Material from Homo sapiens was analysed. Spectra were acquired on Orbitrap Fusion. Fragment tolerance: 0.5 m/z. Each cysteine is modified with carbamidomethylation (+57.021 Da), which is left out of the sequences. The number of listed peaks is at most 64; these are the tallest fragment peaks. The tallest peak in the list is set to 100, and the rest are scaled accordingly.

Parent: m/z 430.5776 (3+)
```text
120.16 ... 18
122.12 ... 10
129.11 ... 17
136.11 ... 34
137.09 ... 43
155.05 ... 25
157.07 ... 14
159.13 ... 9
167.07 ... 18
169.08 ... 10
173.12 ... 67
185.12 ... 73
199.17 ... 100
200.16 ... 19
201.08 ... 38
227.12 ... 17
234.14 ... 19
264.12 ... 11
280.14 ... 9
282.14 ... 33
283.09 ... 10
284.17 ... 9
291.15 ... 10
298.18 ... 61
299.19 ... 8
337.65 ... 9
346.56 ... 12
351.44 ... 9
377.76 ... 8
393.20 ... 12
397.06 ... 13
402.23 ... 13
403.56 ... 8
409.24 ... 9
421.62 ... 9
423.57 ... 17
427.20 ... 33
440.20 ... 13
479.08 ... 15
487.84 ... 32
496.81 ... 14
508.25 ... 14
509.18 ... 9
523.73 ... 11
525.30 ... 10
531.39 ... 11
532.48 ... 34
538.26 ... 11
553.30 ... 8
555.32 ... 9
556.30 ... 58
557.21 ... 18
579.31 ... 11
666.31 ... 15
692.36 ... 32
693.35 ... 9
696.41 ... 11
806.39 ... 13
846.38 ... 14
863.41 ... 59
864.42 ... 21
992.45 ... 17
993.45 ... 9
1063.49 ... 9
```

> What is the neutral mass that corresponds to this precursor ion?
The neutral mass is 1288.711 Da, from (m/z − 1.00728) × 3.

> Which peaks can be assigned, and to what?
  185.12 y1
  556.30 y4
  692.36 y5
  346.56 y5(2+)
  806.39 y6
  403.56 y6(2+)
  1063.49 y9
  532.48 y9(2+)
  227.12 b2
  553.30 b10(2+)
  167.07 y1-H2O
  538.26 y4-H2O
  199.17 a2
  280.14 b3-H2O or y2-H2O
  298.18 y2 or b3
  409.24 b4-H2O or y3-H2O
  427.20 y3 or b4
  487.84 b9-H2O(2+) or y8-H2O(2+)
  496.81 y8(2+) or b9(2+)
  846.38 y7-NH3 or b8-NH3
  863.41 y7 or b8
  992.45 y8 or b9
  557.21 y4+i
  693.35 y5+i

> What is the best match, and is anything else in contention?
LIAEGNK[+8.0142]EELR[+10.0083]
How sure: very high

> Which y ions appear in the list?
y1, y4, y5, y6 and y9.

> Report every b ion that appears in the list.
b2 and b10.